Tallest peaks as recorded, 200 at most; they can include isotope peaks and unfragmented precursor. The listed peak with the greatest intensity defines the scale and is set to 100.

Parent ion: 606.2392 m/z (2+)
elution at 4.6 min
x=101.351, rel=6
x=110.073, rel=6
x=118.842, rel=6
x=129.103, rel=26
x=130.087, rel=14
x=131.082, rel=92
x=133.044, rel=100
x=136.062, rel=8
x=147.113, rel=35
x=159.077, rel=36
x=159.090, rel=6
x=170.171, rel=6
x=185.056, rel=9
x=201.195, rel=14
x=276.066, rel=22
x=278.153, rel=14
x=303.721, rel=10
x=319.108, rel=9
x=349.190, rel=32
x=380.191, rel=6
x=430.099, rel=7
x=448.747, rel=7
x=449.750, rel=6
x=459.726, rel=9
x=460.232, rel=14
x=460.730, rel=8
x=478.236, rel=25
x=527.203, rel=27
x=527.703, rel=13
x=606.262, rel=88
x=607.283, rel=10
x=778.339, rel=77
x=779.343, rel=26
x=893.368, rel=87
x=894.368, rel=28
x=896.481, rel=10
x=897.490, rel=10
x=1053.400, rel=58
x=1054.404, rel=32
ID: SAC[Carbamidomethyl]DGNEEAMK - 99%
Modified residues: carbamidomethylation on C3
Precursor error: +3.6 ppm
Intensity explained: 76%
Backbone bonds with an ion: 7 of 10
Order not shown by the fragments: S1-A2, G5-E7
Peak labels: 147.11 y1, 278.15 y2, 349.19 y3, 478.24 y4, 778.34 y7, 893.37 y8, 1053.40 y9, 527.20 y9(2+), 159.08 b2, 319.11 b3, 129.10 y1-H2O, 130.09 y1-NH3, 131.08 a2, 276.07 int. C[Carbamidomethyl]D, 133.04 immonium C(cam), 527.70 y9(2+)+i, 779.34 y7+i, 894.37 y8+i, 1054.40 y9+i

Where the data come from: Biological source: Homo sapiens. Peptide fragmentation: HCD.